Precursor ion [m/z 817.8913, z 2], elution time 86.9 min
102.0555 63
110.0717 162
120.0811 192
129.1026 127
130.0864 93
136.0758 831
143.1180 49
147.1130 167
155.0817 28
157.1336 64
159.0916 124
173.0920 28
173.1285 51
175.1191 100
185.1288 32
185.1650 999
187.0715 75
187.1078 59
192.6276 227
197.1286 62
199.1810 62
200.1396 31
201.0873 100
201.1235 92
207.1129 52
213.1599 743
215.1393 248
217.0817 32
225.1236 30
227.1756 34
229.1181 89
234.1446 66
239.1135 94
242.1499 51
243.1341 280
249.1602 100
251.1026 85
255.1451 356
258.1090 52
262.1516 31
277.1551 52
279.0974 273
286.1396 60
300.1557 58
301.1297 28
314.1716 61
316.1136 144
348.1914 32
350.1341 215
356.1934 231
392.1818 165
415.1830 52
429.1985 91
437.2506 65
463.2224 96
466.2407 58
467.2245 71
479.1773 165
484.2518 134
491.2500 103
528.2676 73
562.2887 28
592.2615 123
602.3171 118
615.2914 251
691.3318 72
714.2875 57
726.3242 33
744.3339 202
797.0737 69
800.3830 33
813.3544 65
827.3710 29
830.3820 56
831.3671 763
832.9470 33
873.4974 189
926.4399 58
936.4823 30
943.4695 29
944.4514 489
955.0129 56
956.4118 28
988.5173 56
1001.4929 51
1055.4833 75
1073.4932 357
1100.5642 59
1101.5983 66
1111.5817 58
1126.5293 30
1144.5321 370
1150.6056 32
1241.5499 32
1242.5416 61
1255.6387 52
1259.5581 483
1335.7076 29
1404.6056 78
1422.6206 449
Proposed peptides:
1. VLYDAELSQ(deam)MQTHV, probability 0.99
Modifications: deamidation on Q9
Formula: C71H111N17O25S
Calculated monoisotopic mass: 1633.7658 Da
Share of listed intensity explained: 75%
Protein: Keratin, type II cytoskeletal 4 (KRT4, P19013)
Position in protein: 274-287
Organism: Homo sapiens
Precursor neutral mass: 1633.768 Da
Order not shown by the fragments: V1-L2, H13-V14
What each peak is: y2 255.1451; y3 356.1934; y4 484.2518; y5 615.2914; y6 744.3339; y7 831.3671; y8 944.4514; y9 1073.4932; y10 1144.5321; y11 1259.5581; y12 1422.6206; b2 213.1599; b4 491.2500; b5 562.2887; b6 691.3318; y4-H2O 466.2407; y4-NH3 467.2245; y6-H2O 726.3242; y7-H2O 813.3544; y8-H2O 926.4399; y9-H2O 1055.4833; y10-H2O 1126.5293; y11-H2O 1241.5499; y11-NH3 1242.5416; y12-H2O 1404.6056; a2 185.1650; internal AE-CO 173.0920; internal LS-CO 173.1285; internal DA 187.0715; internal AE 201.0873; internal LS 201.1235; internal EL-CO 215.1393; internal SQ(deam) 217.0817; internal EL-H2O 225.1236; internal TH 239.1135; internal EL 243.1341; internal LY-CO 249.1602; internal YD-CO 251.1026; internal LY 277.1551; internal YD 279.0974; internal AEL 314.1716; internal DAE 316.1136; internal YDA 350.1341; internal LYD 392.1818; internal DAEL 429.1985; internal LYDA 463.2224; internal YDAE 479.1773; Imm-E 102.0555; Imm-H 110.0717; Imm-Y 136.0758

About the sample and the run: Origin (species): Homo sapiens. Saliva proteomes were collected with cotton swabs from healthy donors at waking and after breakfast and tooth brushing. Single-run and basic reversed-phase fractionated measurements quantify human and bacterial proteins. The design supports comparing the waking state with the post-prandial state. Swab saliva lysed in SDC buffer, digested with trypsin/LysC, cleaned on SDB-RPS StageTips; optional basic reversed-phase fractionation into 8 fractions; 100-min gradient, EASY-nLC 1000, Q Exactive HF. Experimental condition: material: saliva; clinical group: healthy; fraction: 6. The experiment used HCD for fragmentation.